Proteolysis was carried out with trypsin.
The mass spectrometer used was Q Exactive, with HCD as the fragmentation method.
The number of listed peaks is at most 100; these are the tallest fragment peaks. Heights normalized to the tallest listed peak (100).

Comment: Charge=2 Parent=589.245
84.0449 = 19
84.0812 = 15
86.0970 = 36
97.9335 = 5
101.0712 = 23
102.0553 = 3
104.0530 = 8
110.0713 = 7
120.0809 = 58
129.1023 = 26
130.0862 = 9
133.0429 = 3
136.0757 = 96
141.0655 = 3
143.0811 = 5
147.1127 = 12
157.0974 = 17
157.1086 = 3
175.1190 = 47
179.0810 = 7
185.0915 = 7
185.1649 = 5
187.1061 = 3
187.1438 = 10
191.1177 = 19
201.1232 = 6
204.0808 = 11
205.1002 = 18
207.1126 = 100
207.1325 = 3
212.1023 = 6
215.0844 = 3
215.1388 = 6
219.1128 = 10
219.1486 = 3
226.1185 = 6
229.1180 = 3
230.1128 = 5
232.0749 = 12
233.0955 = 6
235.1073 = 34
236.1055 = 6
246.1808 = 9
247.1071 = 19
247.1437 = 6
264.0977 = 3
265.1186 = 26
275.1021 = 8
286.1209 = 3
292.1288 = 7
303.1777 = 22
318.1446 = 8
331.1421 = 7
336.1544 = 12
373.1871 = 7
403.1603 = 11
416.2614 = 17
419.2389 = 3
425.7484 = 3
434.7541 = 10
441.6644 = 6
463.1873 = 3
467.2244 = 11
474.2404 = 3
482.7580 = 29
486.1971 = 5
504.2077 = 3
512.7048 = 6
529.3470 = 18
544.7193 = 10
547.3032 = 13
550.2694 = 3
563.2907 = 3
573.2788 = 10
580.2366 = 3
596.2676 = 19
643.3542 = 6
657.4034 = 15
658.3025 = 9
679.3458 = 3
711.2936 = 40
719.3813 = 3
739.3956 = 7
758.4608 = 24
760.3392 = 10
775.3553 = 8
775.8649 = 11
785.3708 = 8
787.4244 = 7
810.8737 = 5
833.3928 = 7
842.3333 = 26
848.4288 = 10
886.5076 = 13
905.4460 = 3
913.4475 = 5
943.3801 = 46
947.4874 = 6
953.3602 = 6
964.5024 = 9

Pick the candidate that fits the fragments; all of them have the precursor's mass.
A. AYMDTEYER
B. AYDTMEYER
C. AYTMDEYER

C - AYTMDEYER.

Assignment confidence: 0.99
Peak labels:
175.1190 y_1
467.2244 y_3
596.2676 y_4
711.2936 y_5
842.3333 y_6
943.3801 y_7
235.1073 b_2
336.1544 b_3
157.1086 y_1-H2O
463.1873 y_7-H2O 2+
544.7193 y_8-H2O 2+
318.1446 b_3-H2O
207.1126 a_2
580.2366 parent-H2O 2+
84.0449 imm E-H2O
102.0553 imm E
104.0530 imm M
136.0757 imm Y